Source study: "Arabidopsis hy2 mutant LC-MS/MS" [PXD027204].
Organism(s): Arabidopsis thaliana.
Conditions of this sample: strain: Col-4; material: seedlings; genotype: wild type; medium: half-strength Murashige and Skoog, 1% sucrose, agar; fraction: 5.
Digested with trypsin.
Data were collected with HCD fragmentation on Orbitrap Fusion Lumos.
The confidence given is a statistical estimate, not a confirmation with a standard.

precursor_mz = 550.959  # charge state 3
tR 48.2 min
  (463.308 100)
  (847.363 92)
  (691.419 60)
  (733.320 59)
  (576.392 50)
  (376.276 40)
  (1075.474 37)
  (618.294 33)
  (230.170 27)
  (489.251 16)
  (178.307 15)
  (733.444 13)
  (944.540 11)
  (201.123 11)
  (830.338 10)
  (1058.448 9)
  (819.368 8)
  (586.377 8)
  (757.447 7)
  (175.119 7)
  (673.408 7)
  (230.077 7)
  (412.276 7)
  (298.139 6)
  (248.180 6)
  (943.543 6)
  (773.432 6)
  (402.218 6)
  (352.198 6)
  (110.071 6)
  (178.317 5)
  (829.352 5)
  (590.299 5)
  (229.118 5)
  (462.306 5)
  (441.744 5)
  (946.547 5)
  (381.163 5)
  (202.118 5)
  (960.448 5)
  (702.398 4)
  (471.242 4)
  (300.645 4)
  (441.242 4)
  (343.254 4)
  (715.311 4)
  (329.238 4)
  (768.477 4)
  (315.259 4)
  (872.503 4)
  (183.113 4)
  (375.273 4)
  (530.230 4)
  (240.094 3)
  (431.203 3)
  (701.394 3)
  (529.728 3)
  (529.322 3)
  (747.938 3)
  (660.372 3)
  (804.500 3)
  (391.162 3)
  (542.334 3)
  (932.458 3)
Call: (tmt)-DGSEDNLDLSK(tmt)
Certainty: 0.99
Bond coverage: 9 of 10
Observed mass: 1649.855 Da
Fragment annotation: 183.113: internal LS-H2O, 201.123: internal LS, 229.118: internal LD, 230.077: internal DN, 230.170: whole tag, 376.276: y1, 402.218: b2, 463.308: y2, 471.242: b3-H2O, 489.251: b3, 576.392: y3, 590.299: a4, 618.294: b4, 673.408: y4-H2O, 691.419: y4, 715.311: b5-H2O, 733.320: b5, 804.500: y5, 819.368: a6, 829.352: b6-H2O, 830.338: b6-NH3, 847.363: b6, 932.458: a7, 960.448: b7, 1058.448: b8-NH3, 1075.474: b8